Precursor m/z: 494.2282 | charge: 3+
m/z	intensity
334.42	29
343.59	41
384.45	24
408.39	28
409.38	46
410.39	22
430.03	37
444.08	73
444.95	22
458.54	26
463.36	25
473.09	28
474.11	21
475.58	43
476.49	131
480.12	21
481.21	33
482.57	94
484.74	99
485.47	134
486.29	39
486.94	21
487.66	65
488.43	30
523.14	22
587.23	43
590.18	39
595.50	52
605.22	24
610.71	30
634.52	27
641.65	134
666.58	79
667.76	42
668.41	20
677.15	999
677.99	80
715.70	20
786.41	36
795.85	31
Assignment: GAAAHFMEAWFDK (0.99)
Chemical formula: C69H93N17O18S
Precursor error: +1.5 ppm
Backbone bonds with an ion: 5 of 12
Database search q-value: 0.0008
Order taken from the database: G1-A2, A4-E8, F11-K13
Ion assignments: {"409.38": "y3", "595.50": "y4", "641.65": "y10^2", "666.58": "y5", "667.76": "y5 13C", "677.15": "y11^2"}

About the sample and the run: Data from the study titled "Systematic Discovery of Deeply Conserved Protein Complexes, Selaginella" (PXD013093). Source species: Selaginella moellendorffii. The peptides result from digestion with trypsin. Measurements were performed with Orbitrap Fusion Lumos as the instrument. Fragment tolerance: 0.5 m/z.